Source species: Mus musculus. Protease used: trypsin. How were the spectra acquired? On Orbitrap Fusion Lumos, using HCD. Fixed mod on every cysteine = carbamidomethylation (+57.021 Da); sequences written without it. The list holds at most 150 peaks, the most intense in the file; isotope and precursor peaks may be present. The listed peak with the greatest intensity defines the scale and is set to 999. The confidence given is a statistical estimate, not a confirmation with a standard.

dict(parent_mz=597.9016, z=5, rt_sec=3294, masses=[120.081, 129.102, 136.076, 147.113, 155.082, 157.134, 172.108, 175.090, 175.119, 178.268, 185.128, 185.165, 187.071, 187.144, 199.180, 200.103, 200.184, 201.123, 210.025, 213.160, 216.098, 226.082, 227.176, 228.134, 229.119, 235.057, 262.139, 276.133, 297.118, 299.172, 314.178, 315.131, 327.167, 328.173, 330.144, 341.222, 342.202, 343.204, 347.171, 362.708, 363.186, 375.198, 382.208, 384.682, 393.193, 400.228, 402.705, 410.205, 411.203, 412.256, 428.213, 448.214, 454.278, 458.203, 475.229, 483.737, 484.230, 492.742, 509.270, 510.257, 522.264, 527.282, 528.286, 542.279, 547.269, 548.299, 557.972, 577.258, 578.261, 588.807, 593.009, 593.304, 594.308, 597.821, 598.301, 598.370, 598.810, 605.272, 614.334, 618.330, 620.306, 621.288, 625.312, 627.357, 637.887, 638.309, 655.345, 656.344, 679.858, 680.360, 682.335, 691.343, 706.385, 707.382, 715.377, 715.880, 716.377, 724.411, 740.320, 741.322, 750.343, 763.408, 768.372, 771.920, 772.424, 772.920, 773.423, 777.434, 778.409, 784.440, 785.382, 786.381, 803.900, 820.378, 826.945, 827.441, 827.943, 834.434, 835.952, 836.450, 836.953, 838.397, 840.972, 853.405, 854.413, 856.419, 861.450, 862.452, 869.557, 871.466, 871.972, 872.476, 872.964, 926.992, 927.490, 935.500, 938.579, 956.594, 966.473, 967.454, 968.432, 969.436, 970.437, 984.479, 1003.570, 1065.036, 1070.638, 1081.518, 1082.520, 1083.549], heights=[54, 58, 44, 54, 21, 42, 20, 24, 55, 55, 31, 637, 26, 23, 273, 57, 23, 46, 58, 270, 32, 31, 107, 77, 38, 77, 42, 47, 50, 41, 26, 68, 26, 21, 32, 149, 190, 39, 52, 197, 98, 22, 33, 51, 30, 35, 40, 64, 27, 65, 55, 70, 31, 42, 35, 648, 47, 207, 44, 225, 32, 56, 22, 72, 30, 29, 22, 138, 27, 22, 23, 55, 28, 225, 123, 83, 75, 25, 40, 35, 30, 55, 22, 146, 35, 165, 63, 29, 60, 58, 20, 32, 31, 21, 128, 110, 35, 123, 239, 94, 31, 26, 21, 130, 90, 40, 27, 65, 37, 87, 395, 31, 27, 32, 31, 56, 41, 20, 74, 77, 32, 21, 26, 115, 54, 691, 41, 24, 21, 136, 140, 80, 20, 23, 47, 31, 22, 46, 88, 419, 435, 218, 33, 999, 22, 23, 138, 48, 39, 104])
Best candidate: ENALVQMADGSQAQLAMSHLNGHKLHGK [very likely]
Modified residues: none; Elemental formula: C125H205N41O40S2; Calculated monoisotopic mass: 2984.4709 Da; Mass error: +0.2 ppm; Bond coverage: 15 of 27; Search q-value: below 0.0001; Protein match: Polypyrimidine tract-binding protein 1 (Ptbp1, P17225); Position in protein: 399-426; Protein's organism: Mus musculus; Measured neutral mass: 2984.472 Da
Annotation: y1 = 147.113 | y4 = 454.278 | y9 = 1003.570 | y11 2+ = 614.334 | y12 2+ = 679.858 | y13 2+ = 715.377 | y14 2+ = 771.920 | y15 2+ = 835.952 | y16 2+ = 871.466 | y17 2+ = 935.500 | y20 2+ = 1065.036 | b3 = 315.131 | b4 = 428.213 | b5 = 527.282 | b6 = 655.345 | y1-H2O = 129.102 | y14-NH3 2+ = 763.408 | y15-H2O 2+ = 826.945 | y15-NH3 2+ = 827.441 | y17-NH3 2+ = 926.992 | b2-H2O = 226.082 | b3-H2O = 297.118 | b4-H2O = 410.205 | b5-H2O = 509.270 | b5-NH3 = 510.257 | b6-NH3 = 638.309 | b7-H2O = 768.372 | a2 = 216.098 | b5 13C = 528.286 | b6 13C = 656.344 | y12 2+ 13C = 680.360 | y13 2+ 13C = 715.880 | y13 2+ 13C2 = 716.377 | y14 2+ 13C = 772.424 | y14 2+ 13C2 = 772.920 | y14 2+ 13C3 = 773.423 | y15-NH3 2+ 13C = 827.943 | y15 2+ 13C = 836.450 | y15 2+ 13C2 = 836.953 | y16 2+ 13C = 871.972 | y16 2+ 13C2 = 872.476 | y17-NH3 2+ 13C = 927.490
Probable second peptide in the scan: LVQAFQFTDK (2+, m/z 598.82): b2 = 213.160 | y2 = 262.139 | y3 = 363.186 | b4 = 412.256 | y6 = 785.382 | y7 = 856.419 | y8 = 984.479 | y9 = 1083.549